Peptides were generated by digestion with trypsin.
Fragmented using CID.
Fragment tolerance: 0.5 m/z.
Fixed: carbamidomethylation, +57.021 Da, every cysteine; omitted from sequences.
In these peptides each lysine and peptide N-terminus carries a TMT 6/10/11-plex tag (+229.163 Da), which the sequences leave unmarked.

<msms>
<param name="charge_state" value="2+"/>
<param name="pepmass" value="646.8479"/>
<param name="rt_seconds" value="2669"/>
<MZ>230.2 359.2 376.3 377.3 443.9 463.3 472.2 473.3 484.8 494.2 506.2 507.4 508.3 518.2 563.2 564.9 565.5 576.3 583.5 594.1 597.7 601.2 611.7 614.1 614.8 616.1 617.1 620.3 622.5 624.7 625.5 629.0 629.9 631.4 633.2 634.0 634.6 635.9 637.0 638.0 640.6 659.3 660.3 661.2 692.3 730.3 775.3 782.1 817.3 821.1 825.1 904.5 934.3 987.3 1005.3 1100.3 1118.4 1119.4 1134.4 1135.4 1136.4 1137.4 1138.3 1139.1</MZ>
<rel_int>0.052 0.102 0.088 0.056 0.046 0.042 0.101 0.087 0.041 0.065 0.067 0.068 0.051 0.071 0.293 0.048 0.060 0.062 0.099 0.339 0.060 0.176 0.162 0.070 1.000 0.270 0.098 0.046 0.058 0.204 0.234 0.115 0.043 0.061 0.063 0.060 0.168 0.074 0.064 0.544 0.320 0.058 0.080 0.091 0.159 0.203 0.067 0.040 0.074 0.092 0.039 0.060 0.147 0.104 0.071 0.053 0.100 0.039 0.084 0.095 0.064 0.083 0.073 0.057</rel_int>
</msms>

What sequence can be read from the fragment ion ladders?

Precursor record: m/z 646.8479 | charge 2+ | neutral mass 1291.681 Da.

y ions read from the C-terminal end; the starting point is water plus a proton (19.018):
y? 563.2: +544.2 = a gap, not read here
y? 692.3: +129.1 = E
y? 821.1: +128.8 = E
y? 934.3: +113.2 = L/I
Difference between MH+ and the last y ion: 358.4 = E with the terminal +229.16

b series read N-terminus first; origin at a proton (1.007):
b1 359.2: +358.2 = E with the terminal +229.16
b2 472.2: +113.0 = L/I
b3 601.2: +129.0 = E
b4 730.3: +129.1 = E
b5 817.3: +87.0 = S
b7 1005.3: +188.0 = a gap (could be G + M, or S + T, in either order)
b8 1118.4: +113.1 = L/I
Last b -> MH+ - H2O (whole peptide): 156.3 = R

Partial sequence: ELEES[gap 188.0]LR. L = Leu or Ile.

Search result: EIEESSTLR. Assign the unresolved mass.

188.0 = ST (calculated 188.080)
The peptide's calculated mass is 1291.682 Da.

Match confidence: 0.99
Interpreted peaks: 359.2 b1, 472.2 b2, 563.2 y5, 601.2 b3, 638.0 precursor-H2O^2, 692.3 y6, 730.3 b4, 817.3 b5, 821.1 y7, 934.3 y8, 987.3 b7-H2O, 1005.3 b7, 1118.4 b8, 1119.4 b8 iso1